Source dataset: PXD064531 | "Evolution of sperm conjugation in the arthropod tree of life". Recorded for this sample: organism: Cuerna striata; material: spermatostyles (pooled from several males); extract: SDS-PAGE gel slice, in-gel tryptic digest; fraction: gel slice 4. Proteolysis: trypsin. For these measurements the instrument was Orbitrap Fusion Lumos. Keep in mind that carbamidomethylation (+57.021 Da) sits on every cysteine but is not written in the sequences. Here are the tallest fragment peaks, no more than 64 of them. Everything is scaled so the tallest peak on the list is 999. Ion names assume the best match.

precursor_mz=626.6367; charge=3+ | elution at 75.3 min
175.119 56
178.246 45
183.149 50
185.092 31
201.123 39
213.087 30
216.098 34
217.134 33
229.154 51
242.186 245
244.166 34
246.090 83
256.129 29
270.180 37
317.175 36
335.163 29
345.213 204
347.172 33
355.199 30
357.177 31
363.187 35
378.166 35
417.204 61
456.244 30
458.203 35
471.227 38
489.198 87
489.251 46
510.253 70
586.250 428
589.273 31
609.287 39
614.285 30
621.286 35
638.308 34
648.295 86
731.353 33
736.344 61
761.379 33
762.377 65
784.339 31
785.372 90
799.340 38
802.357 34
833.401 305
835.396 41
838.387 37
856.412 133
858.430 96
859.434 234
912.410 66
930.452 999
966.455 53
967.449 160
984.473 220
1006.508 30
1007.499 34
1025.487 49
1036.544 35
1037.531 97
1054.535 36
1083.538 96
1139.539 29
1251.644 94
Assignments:
y(3)+: 345.213
y(5)+: 589.273
y(6)+: 736.344
y(7)+: 833.401
y(7)++: 417.204
y(8)+: 930.452
y(16)++: 838.387
y(10)-NH3+: 1083.538
b(2)-H2O+: 185.092
b(3)-H2O+: 256.129
b(4)-H2O+: 357.177
b(5)-H2O+: 456.244
internal PFED: 489.198
internal PPFED: 586.250
Proposed peptides:
1. TTATVGSCGIPPFEDPTK: 90%
PTMs: only the fixed ones; Molecular formula: C81H128N20O29S; Calculated mass: 1876.8877 Da; Precursor error: +0.3 ppm; Explained intensity: 44%; Bonds covered: 6 of 17; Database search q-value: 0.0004; Protein: Uncharacterized protein (g.13270, A0A1B6F1L2); Location: 26-43; Precursor neutral mass: 1876.888 Da